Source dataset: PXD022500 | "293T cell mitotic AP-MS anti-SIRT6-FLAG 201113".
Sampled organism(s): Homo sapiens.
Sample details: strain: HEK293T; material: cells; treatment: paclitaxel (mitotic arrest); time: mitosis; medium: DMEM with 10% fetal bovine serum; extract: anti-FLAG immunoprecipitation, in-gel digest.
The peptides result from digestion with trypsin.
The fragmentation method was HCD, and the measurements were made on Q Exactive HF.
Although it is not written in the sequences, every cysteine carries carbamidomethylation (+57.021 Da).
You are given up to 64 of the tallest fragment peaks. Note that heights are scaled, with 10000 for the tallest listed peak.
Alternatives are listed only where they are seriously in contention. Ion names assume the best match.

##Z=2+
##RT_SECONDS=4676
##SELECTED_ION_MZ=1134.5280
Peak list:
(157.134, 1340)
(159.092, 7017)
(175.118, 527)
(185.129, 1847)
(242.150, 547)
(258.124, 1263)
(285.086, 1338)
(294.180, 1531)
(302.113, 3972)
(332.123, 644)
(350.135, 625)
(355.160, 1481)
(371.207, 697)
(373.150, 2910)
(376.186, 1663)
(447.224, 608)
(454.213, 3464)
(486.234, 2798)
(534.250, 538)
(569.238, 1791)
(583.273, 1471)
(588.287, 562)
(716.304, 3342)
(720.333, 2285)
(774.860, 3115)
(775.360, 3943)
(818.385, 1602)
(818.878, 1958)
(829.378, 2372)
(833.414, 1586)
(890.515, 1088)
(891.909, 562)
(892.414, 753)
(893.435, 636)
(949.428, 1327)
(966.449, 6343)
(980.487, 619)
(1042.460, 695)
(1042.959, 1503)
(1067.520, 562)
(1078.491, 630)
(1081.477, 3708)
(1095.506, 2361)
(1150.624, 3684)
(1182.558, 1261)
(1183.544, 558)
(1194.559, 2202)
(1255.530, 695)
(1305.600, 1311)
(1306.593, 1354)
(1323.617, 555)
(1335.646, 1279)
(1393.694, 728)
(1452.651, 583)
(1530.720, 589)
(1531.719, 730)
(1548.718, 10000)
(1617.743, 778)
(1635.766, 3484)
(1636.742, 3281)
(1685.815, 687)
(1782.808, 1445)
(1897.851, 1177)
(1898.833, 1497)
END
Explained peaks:
  294.180 y2
  454.213 y3
  569.238 y4
  716.304 y5
  829.378 y6
  966.449 y7
  1081.477 y8
  1194.559 y9
  1548.718 y12
  774.860 y12++
  1635.766 y13
  818.385 y13++
  1782.808 y14
  891.909 y14++
  1897.851 y15
  949.428 y15++
  1042.460 y16++
  185.129 b2
  371.207 b3
  486.234 b4
  720.333 b6
  1305.600 y10-NH3
  1530.720 y12-H2O
  1617.743 y13-H2O
  157.134 a2
  242.150 internal QL
  258.124 internal AW
  302.113 internal WD
  332.123 internal DFS-H2O
  350.135 internal DFS
  355.160 internal PEQ
  373.150 internal AWD
  376.186 internal LFD
  583.273 internal PEQLD
  159.092 imm W
  775.360 y12++ isotope
  892.414 y14++ isotope
  1042.959 y16++ isotope
  1306.593 y10-NH3 isotope
  1531.719 y12-H2O isotope
Candidates:
* LAWDFSPEQLDHLFDCFK | very strong
Monoisotopic mass: 2267.0357 Da; Taxon: Homo sapiens